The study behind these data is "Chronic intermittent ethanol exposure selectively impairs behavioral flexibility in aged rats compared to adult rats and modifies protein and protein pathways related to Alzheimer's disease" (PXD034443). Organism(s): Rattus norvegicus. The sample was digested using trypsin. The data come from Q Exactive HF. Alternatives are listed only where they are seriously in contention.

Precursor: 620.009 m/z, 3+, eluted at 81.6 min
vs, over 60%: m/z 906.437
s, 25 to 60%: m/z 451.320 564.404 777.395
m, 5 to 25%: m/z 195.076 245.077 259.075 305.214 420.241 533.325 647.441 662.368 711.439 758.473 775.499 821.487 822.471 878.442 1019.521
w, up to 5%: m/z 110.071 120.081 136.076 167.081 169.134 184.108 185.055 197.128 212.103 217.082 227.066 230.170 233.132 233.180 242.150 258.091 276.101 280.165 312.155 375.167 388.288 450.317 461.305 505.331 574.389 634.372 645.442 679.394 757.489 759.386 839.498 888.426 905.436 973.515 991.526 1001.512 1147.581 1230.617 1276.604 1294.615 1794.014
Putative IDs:
#1 (tmtpro)-DLEDEIQM(ox)LK(tmtpro)	firm
PTMs: a TMTpro tag on the N-terminus, oxidation on M8 and a TMTpro tag on K10 | Molecular formula: C68[13C]14H138N14[15N]4O27S | Monoisotopic mass: 1857.0051 Da | Intensity explained: 84% | Bonds covered: 9 of 9 | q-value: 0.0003 | Neutral mass: 1857.005 Da
Ions assigned: 451.320 is y1 +K(tmtpro), 564.404 is y2 +L, 711.439 is y3 +M(ox), 839.498 is y4 +Q, 420.241 is b1 +(tmtpro)-D, 533.325 is b2 +L, 662.368 is b3 +E, 777.395 is b4 +D, 906.437 is b5 +E, 1019.521 is b6 +I, 1147.581 is b7 +Q, 1294.615 is b8 +M(ox), 647.441 is y3-CH4SO, 775.499 is y4-CH4SO, 821.487 is y4-H2O, 822.471 is y4-NH3, 759.386 is b4-H2O, 888.426 is b5-H2O, 1001.512 is b6-H2O, 1230.617 is b8-CH4SO, 1276.604 is b8-H2O, 505.331 is a2, 634.372 is a3, 878.442 is a5, 991.526 is a6, 217.082 is internal ED-CO, 227.066 is internal ED-H2O, 242.150 is internal IQ, 245.077 is internal ED, 276.101 is internal QM(ox), 305.214 is intact tag